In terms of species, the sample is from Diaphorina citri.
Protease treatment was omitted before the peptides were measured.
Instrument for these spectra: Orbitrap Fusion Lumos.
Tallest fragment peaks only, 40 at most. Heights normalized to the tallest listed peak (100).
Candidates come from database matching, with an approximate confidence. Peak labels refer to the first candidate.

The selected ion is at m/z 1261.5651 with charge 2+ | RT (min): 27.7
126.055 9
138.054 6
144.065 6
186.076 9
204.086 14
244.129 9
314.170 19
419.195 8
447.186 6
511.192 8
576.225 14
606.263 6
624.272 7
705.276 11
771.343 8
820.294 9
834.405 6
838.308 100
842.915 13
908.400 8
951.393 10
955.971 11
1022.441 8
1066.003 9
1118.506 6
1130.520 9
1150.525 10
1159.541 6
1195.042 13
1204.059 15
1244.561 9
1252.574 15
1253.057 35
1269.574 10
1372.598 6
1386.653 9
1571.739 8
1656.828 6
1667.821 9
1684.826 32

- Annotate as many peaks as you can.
  m/z 447.186: int PEGY
m/z 511.192: b5
m/z 576.225: int PEGYE
m/z 606.263: b6-18
m/z 624.272: b6
m/z 771.343: b7
m/z 820.294: y7-18
m/z 834.405: b15-17^2
m/z 838.308: y7
m/z 842.915: b15^2
m/z 908.400: b8
m/z 951.393: y8
m/z 955.971: b17^2
m/z 1022.441: b9
m/z 1066.003: b19^2
m/z 1118.506: y19^2
m/z 1130.520: b20^2
m/z 1150.525: b10
m/z 1195.042: b21^2
m/z 1204.059: y21^2
m/z 1252.574: prec-18^2
m/z 1253.057: prec-17^2
m/z 1269.574: b11-18
m/z 1372.598: y12
m/z 1386.653: b12
m/z 1571.739: b14
m/z 1656.828: a15
m/z 1667.821: b15-17
m/z 1684.826: b15

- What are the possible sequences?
  DGNHSLFHNKHVNALPEGYEED (99%)

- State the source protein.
  Cytochrome c oxidase subunit 6A1, mitochondrial isoform X1 (LOC103509942, Q0PY00), residues 84 to 105.